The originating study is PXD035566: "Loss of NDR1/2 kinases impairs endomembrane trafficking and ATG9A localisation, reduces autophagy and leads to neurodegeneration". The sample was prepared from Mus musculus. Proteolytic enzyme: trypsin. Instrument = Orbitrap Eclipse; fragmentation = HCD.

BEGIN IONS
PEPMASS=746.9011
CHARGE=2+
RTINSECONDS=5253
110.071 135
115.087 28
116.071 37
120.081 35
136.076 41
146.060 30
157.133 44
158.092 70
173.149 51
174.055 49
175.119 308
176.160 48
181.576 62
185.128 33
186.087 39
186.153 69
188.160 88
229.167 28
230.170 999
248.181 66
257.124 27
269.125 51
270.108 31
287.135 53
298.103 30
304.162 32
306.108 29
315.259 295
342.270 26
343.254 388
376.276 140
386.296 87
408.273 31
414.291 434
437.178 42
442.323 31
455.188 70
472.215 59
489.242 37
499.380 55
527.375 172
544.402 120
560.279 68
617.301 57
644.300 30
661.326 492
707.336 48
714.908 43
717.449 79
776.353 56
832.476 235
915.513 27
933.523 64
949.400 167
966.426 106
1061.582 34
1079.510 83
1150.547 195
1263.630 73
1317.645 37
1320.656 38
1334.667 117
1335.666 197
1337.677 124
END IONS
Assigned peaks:
| m/z | ion |
|---|---|
| 175.119 | y1 |
| 304.162 | y2 |
| 489.242 | y4 |
| 560.279 | y5 |
| 661.326 | y6 |
| 776.353 | y7 |
| 966.426 | y8 |
| 1079.510 | y9 |
| 1150.547 | y10 |
| 343.254 | b1 |
| 414.291 | b2 |
| 527.375 | b3 |
| 717.449 | b4 |
| 832.476 | b5 |
| 933.523 | b6 |
| 1061.582 | b8 |
| 158.092 | y1-NH3 |
| 287.135 | y2-NH3 |
| 472.215 | y4-NH3 |
| 644.300 | y6-NH3 |
| 949.400 | y8-NH3 |
| 915.513 | b6-H2O |
| 315.259 | a1 |
| 386.296 | a2 |
| 499.380 | a3 |
| 157.133 | int. AI-CO |
| 185.128 | int. AI |
| 186.087 | int. GQ |
| 257.124 | int. AGQ |
| 306.108 | int. W[+3.9949]D |
| 230.170 | cleaved tag |
Sequence: [+229.1629]-LAIW[+3.9949]DTAGQER (confidence 0.90)
Modifications: a TMT 6/10/11-plex tag on the N-terminus and oxidation to kynurenine on W4; Molecular formula: C62[13C]4H106N17[15N]O21; Theoretical neutral mass: 1491.7884 Da; Precursor mass error: -0.5 ppm; Bond coverage: 10 of 10; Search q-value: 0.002; Measured neutral mass: 1491.788 Da; Residues whose order the peaks leave open: none